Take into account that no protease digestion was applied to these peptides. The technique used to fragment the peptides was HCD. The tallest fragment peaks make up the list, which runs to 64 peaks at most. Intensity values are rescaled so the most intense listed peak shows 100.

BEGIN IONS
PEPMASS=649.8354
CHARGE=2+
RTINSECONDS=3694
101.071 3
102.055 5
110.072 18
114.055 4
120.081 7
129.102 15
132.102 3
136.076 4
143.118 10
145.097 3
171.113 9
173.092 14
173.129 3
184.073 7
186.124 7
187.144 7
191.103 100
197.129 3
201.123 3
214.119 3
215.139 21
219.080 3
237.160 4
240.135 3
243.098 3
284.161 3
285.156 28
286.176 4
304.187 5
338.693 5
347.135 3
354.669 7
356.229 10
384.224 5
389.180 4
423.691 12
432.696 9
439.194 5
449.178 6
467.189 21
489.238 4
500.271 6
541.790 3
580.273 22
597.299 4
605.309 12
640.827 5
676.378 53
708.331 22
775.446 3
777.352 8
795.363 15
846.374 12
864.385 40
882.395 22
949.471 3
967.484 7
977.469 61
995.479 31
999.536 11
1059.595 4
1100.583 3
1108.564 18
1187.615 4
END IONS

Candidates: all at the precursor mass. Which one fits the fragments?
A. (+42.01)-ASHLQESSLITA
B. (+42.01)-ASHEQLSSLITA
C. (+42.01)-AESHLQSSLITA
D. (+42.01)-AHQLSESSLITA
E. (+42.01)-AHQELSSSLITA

(+42.01)-AESHLQSSLITA, listed as C. The counts of b and y ions that match are 10 for A, 11 for B, 13 for C, 10 for D and 10 for E.

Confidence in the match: near certain, 99%
Fragment ions:
  191.103 y2
  977.469 b9-H2O
  864.385 b8-H2O
  995.479 b9
  580.273 b5
  882.395 b8
  708.331 b6
  215.139 int. IT
  467.189 b4
  1108.564 b10
  110.072 H immonium
  795.363 b7
  173.092 y2-H2O
  605.309 b11 2+
  432.696 b8-H2O 2+
  777.352 b7-H2O
  967.484 a9
  187.144 int. IT-CO
  354.669 b6 2+
  449.178 b4-H2O
  439.194 a4
  304.187 y3
  102.055 E immonium
  640.827 precursor-H2O 2+
  114.055 b1
  489.238 b9-H2O 2+
  286.176 y3-H2O
  389.180 b7-H2O 2+
  173.129 int. SL-CO
  201.123 int. SL
  101.071 Q immonium
  197.129 int. IT-H2O
  243.098 b2